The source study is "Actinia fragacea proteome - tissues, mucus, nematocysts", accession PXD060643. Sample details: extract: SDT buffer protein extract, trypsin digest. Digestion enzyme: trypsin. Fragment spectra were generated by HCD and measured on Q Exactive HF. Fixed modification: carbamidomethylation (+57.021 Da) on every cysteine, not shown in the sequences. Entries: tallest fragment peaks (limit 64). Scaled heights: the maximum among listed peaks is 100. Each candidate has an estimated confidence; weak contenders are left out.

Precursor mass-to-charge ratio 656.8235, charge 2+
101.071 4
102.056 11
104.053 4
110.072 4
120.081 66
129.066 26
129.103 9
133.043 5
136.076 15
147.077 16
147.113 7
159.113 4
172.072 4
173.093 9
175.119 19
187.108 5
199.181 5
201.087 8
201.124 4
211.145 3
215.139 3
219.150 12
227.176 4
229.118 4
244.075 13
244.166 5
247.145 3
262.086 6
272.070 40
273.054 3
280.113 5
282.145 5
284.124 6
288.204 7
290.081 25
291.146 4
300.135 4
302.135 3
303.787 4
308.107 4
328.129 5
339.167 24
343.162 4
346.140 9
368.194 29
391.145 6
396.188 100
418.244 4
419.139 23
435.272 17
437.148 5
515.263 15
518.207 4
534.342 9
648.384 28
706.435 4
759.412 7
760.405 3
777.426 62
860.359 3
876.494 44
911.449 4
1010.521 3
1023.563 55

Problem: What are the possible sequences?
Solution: {"ECFVENVFLR": "99%"}

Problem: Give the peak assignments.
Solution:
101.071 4 n/a
102.056 11 a1
104.053 4 n/a
110.072 4 n/a
120.081 66 imm(F)
129.066 26 n/a
129.103 9 n/a
133.043 5 imm(C(cam))
136.076 15 n/a
147.077 16 n/a
147.113 7 n/a
159.113 4 n/a
172.072 4 n/a
173.093 9 n/a
175.119 19 y1
187.108 5 n/a
199.181 5 n/a
201.087 8 n/a
201.124 4 int. VE-CO
211.145 3 n/a
215.139 3 n/a
219.150 12 int. FV-CO
227.176 4 n/a
229.118 4 int. VE
244.075 13 n/a
244.166 5 n/a
247.145 3 int. FV
262.086 6 a2
272.070 40 b2-H2O
273.054 3 n/a
280.113 5 int. CF-CO
282.145 5 n/a
284.124 6 n/a
288.204 7 y2
290.081 25 b2
291.146 4 n/a
300.135 4 n/a
302.135 3 n/a
303.787 4 n/a
308.107 4 int. CF
328.129 5 n/a
339.167 24 n/a
343.162 4 int. VEN
346.140 9 n/a
368.194 29 n/a
391.145 6 n/a
396.188 100 n/a
418.244 4 y3-NH3
419.139 23 b3-H2O
435.272 17 y3
437.148 5 b3
515.263 15 n/a
518.207 4 b4-H2O
534.342 9 y4
648.384 28 y5
706.435 4 n/a
759.412 7 y6-H2O
760.405 3 y6-NH3
777.426 62 y6
860.359 3 b7-H2O
876.494 44 y7
911.449 4 n/a
1010.521 3 n/a
1023.563 55 y8

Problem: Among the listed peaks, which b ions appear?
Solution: b2 and b3.

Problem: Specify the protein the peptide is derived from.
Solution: Integrin alpha-6-like isoform X1 (LOC116297962, A0A6P8IBG7, Actinia tenebrosa), residues 592 to 601.

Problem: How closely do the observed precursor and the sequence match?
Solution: Using the theoretical m/z of 656.8214, one obtains an error of +3.3 ppm.